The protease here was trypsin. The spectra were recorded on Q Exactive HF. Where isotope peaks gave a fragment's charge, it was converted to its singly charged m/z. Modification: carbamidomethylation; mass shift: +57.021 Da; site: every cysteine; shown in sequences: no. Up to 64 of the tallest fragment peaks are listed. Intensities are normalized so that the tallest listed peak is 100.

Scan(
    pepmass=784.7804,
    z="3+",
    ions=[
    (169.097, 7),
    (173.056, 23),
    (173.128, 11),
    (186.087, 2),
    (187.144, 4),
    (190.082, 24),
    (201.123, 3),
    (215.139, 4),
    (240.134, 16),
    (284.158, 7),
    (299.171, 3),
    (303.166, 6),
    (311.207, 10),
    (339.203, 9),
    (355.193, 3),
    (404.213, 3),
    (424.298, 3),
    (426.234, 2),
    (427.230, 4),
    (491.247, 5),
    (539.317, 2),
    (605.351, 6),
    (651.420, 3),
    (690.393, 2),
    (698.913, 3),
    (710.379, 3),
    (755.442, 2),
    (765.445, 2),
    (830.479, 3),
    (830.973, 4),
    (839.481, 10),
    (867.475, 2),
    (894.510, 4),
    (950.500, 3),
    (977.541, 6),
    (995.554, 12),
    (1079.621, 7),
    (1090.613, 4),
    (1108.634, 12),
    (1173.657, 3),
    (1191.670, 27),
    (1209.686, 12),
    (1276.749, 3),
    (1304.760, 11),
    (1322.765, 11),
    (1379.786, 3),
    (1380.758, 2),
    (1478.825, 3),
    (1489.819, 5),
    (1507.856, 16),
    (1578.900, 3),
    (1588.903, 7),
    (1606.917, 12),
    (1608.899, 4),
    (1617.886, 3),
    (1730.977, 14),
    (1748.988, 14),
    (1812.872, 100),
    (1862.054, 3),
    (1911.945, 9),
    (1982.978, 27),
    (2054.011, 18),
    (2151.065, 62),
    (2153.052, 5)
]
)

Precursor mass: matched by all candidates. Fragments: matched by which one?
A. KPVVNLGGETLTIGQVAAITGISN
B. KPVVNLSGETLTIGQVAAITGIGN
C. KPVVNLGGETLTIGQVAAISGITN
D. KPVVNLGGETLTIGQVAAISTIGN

Answer: D

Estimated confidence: probable
Assignments:
ion	m/z
y2-NH3	173.056
int. IS-CO	173.128
int. GQ	186.087
int. TL-CO	187.144
y2	190.082
int. IS	201.123
int. TL	215.139
int. IGQ	299.171
y3	303.166
y4	404.213
b4	424.298
y5	491.247
b12++	605.351
b6	651.420
b14++	690.393
b17-H2O++	830.479
b17-NH3++	830.973
b17++	839.481
b9	894.510
b10-H2O	977.541
b10	995.554
b11-H2O	1090.613
b11	1108.634
b12-H2O	1191.670
b12	1209.686
b13-H2O	1304.760
b13	1322.765
b14	1379.786
b15-H2O	1489.819
b15	1507.856
b16-H2O	1588.903
b16	1606.917
b18-H2O	1730.977
b18	1748.988
b19	1862.054